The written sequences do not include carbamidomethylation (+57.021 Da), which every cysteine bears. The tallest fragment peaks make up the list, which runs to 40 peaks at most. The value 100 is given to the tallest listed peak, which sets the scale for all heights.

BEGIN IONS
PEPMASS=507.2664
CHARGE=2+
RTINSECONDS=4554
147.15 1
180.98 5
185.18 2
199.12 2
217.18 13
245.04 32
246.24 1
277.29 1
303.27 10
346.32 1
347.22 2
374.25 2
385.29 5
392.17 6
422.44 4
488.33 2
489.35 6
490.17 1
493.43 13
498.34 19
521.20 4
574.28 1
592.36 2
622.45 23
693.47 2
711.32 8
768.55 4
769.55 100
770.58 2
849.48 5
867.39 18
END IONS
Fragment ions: y4 (422.44), y5 (493.43), y6 (622.45), y7 (769.55), y7^2 (385.29), b2 (245.04), b3 (392.17), b4 (521.20), b5 (592.36), b3-H2O (374.25), b5-H2O (574.28), a2 (217.18), precursor-H2O^2 (498.34), y7 M+1 (770.58)
Best hit: DEFEALGVK(+6)
Confidence: near certain, 99%
Modifications: a heavy SILAC label on K9
Monoisotopic mass: 1012.5173 Da
Mass error: +1.0 ppm
Matched intensity: 76%
Bonds covered: 4 of 8
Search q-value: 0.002
Species: Saccharomyces cerevisiae
Observed mass: 1012.518 Da
Order not fixed by the main ion series: D1-E2, L6-K9

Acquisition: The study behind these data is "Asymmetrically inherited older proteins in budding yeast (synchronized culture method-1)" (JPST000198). Biological source: Saccharomyces cerevisiae. Recorded for this sample: material: mother cells; treatment: alpha-factor synchronization; time: one cell cycle after G1 release; fraction: fraction 1. Digest: trypsin. Acquisition was done on LTQ Orbitrap. Expect fragment mass errors of up to 0.5 m/z.